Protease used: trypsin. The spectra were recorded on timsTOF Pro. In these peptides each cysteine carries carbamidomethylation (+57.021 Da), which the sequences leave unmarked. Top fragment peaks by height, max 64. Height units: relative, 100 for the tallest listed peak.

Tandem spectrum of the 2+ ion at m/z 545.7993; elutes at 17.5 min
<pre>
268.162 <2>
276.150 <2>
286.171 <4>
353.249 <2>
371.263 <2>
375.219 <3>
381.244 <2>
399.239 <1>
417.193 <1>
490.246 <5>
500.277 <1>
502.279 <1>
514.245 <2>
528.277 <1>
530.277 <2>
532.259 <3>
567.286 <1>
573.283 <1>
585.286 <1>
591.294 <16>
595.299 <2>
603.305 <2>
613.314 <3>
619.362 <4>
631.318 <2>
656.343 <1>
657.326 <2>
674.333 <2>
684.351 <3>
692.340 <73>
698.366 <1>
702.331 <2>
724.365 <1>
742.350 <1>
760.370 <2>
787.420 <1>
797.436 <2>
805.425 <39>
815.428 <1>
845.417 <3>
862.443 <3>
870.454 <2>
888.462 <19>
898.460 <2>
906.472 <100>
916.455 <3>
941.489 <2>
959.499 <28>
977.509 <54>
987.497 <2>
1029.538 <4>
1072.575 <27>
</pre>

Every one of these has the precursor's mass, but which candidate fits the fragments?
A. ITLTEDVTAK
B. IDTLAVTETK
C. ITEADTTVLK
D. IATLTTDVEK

IATLTTDVEK, option D.

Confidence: 0.99
Peak assignments: 906.47 (y8), 692.34 (y6), 977.51 (y9), 805.43 (y7), 959.50 (y9-H2O), 888.46 (y8-H2O), 591.29 (y5), 490.25 (y4), 286.17 (b3), 375.22 (y3), 674.33 (y6-H2O), 268.16 (b3-H2O), 797.44 (b8-H2O), 381.24 (b4-H2O), 276.15 (y2), 787.42 (y7-H2O), 698.37 (b7-H2O), 573.28 (y5-H2O), 417.19 (internal-TTDV)